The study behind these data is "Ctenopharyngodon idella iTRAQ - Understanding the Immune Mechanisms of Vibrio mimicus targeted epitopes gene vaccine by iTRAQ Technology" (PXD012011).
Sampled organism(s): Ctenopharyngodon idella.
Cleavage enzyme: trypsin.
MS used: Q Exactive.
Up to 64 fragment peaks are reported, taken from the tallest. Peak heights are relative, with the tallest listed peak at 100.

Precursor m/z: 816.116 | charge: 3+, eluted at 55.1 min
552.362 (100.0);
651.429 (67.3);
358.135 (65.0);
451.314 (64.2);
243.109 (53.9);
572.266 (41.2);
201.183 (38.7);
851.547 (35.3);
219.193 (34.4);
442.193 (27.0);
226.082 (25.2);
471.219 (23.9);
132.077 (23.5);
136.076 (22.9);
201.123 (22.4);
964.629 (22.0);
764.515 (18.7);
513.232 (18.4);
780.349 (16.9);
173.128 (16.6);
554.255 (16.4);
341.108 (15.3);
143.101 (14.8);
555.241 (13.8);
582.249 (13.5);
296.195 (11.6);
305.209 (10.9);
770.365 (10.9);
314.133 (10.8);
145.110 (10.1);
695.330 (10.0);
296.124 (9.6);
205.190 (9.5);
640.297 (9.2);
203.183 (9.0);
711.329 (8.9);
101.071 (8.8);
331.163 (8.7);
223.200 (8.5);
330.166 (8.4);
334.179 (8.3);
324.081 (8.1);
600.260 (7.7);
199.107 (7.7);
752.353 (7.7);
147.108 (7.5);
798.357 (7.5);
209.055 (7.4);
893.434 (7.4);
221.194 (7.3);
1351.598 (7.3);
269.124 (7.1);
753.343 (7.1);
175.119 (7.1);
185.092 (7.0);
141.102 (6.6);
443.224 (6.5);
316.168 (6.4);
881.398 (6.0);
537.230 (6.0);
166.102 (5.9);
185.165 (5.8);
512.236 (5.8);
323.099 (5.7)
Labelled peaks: 552.362 (y2+), 651.429 (y3+), 358.135 (b3+), 451.314 (y1+), 243.109 (b2+), 572.266 (b5+), 851.547 (y5+), 442.193 (internal PSEQ), 226.082 (b2-NH3+), 471.219 (b4+), 201.123 (internal SI), 964.629 (y6+), 764.515 (y4+), 513.232 (internal PSEQA), 173.128 (internal SI-CO), 554.255 (b5-H2O+), 341.108 (b3-NH3+), 555.241 (b5-NH3+), 305.209 (whole tag), 770.365 (b7+), 314.133 (internal PSE), 296.124 (internal PSE-H2O), 101.071 (Imm-Q), 330.166 (internal DLT), 600.260 (internal PSEQAS), 199.107 (internal TP), 752.353 (b7-H2O+), 1351.598 (b13-H2O+), 753.343 (b7-NH3+), 185.092 (internal PS), 443.224 (a4+), 512.236 (internal PTPSE)
Top candidate: NQDLTPTPSEQASILSLVTK(itraq8)
Certainty: 99%
Modifications: an iTRAQ 8-plex tag on K20; Calculated monoisotopic mass: 2445.3269 Da; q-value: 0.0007; Neutral mass: 2445.326 Da; Residues whose order the peaks leave open: N1-Q2, P6-T7, P8-I14